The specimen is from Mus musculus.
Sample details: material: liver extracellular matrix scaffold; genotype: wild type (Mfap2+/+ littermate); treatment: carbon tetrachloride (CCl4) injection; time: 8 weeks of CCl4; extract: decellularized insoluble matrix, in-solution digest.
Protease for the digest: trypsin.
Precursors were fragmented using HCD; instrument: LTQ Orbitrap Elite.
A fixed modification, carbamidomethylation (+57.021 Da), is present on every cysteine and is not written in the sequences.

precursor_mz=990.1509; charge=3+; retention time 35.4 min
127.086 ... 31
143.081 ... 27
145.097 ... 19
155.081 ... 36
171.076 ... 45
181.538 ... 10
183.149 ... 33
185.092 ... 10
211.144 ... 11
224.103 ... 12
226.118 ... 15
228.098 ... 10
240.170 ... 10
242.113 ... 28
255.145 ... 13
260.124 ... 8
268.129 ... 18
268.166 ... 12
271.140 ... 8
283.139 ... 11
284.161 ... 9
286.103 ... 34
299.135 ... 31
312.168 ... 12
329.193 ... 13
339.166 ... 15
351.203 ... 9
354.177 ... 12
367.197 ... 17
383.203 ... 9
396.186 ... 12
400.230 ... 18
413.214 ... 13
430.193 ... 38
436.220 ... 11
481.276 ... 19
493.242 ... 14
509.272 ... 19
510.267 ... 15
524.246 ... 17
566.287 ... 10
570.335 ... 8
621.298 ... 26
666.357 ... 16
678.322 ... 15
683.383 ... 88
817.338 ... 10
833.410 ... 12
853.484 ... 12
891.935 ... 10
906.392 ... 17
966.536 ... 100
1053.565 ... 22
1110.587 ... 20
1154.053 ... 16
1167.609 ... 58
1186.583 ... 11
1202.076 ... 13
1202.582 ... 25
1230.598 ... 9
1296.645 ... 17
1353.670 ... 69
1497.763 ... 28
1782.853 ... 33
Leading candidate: GP(+15.99)AGPIGPP(+15.99)GP(+15.99)AGQP(+15.99)GDKGEGGSP(+15.99)GLP(+15.99)GIAGPR, probability 0.45; alternatively GPAGP(+15.99)IGPP(+15.99)GP(+15.99)AGQP(+15.99)GDKGEGGSP(+15.99)GLP(+15.99)GIAGPR, probability 0.10; alternatively GP(+15.99)AGPIGP(+15.99)P(+15.99)GPAGQP(+15.99)GDKGEGGSP(+15.99)GLP(+15.99)GIAGPR, probability 0.05
Localization is not certain.
Interpreted peaks under the best match: internal GP-CO (127.09), a2 (143.08), internal GP (155.08), b2 (171.08), internal PI-CO (183.15), internal P(+15.99)A (185.09), internal PI (211.14), b3-H2O (224.10), internal AGP (226.12), b3 (242.11), y2-NH3 (255.15), internal GPP(+15.99) (268.13), internal GPI (268.17), a4 (271.14), internal P(+15.99)GL (284.16), internal P(+15.99)GD (286.10), b4 (299.14), y3-NH3 (312.17), y3 (329.19), internal P(+15.99)AGP (339.17), y4-NH3 (383.20), b5 (396.19), y4 (400.23), internal DKGE (430.19), a6 (481.28), b6 (509.27), b7 (566.29), y6 (570.34), y7-NH3 (666.36), y7 (683.38), b10 (833.41), y9 (853.48), y10 (966.54), y11 (1053.57), y12 (1110.59), y13 (1167.61), y26^2+ (1202.08), b14 (1202.58), y27^2+ (1230.60), y14 (1296.65), y15 (1353.67)